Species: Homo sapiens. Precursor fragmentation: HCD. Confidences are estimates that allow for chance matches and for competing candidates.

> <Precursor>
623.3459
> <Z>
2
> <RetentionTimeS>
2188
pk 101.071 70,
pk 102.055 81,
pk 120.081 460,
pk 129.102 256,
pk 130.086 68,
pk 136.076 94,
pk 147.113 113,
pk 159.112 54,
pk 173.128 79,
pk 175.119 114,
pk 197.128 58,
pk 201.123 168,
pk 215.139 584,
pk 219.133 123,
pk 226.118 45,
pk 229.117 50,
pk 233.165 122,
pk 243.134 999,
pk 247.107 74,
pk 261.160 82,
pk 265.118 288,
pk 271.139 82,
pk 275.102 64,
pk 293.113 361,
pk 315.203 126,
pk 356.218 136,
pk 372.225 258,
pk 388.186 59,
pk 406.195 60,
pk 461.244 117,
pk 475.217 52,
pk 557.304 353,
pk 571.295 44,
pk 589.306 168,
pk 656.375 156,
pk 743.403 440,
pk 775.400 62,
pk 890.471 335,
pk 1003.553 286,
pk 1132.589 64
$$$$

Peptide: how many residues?
It contains 12 residues.

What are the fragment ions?
101.071 Q immonium
102.055 E immonium
120.081 F immonium
129.102 y1-H2O
130.086 y1-NH3
147.113 y1
201.123 y2-NH3
215.139 a2
226.118 int GPA
233.165 int LF-CO
243.134 b2
261.160 int LF
315.203 y3
356.218 b3
372.225 y4
557.304 y6
656.375 y7
743.403 y8
890.471 y9
1003.553 y10
1132.589 y11

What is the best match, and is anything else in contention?
IELFSVGQGPAK, 0.99